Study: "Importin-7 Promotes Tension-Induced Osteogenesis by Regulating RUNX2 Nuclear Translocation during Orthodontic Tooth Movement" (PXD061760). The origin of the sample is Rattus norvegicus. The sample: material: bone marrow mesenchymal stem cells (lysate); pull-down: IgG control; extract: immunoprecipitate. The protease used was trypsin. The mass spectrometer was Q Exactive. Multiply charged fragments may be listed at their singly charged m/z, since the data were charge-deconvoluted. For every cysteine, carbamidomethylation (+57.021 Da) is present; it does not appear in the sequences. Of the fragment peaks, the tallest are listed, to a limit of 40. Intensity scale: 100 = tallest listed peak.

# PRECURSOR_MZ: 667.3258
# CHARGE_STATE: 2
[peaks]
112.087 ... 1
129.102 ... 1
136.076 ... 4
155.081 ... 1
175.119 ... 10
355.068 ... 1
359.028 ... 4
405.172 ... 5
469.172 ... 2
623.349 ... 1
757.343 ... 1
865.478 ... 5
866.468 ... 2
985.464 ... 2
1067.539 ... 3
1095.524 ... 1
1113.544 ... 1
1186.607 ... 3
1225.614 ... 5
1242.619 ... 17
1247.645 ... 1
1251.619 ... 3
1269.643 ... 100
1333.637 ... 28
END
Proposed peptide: M[Oxidation]ALDIEIATYR with a sodium ion in place of a proton (+21.982 Da) (unlocalised) 40% / none of these 60%
Neutral mass: 1332.637 Da
Assigned peaks:
m/z 175.119: y1
m/z 623.349: y5
m/z 865.478: y7
m/z 1186.607: y10
m/z 469.172: b4
m/z 985.464: y8-NH3
m/z 155.081: b2-CH4SO
m/z 405.172: b4-CH4SO
m/z 1333.637: p
m/z 112.087: immonium R-NH3
m/z 136.076: immonium Y